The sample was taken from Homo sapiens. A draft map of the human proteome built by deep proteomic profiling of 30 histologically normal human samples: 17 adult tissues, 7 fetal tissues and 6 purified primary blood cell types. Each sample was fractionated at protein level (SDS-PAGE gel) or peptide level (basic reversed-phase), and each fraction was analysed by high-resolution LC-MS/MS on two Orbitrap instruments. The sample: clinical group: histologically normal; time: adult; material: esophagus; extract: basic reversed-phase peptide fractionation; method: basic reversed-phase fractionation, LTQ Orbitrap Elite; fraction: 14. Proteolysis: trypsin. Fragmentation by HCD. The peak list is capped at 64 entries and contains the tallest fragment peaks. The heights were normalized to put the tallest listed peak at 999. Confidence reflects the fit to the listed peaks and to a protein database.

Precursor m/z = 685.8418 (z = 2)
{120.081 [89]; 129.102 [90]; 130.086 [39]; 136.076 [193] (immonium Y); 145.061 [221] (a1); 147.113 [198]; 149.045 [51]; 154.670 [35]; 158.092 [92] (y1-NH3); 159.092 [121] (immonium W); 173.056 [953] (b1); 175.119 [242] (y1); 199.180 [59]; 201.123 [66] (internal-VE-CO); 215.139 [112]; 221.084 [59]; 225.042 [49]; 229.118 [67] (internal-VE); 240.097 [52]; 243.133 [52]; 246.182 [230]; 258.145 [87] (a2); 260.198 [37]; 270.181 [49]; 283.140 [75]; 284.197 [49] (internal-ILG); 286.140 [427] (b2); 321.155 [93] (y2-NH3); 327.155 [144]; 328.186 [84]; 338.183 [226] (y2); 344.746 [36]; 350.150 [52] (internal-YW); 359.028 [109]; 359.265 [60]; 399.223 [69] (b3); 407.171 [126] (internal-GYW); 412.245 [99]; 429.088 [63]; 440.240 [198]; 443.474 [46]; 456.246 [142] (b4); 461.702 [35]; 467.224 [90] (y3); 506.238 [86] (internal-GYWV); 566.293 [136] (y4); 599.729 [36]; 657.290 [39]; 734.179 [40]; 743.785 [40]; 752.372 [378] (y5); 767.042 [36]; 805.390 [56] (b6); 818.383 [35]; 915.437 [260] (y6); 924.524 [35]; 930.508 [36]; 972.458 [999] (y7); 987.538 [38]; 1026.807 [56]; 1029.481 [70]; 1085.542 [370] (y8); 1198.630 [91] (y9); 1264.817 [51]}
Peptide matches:
#1 [Carbamyl]-EILGYWVEYR (confidence 0.99)
Mods: carbamylation on the N-terminus; Elemental formula: C65H91N15O18; Calculated mass: 1369.6667 Da; Precursor error: +1.7 ppm; Intensity explained: 68%; Backbone bonds with an ion: 9 of 9; Source protein: Titin (TTN, Q8WZ42); Taxon: Homo sapiens; Observed mass: 1369.669 Da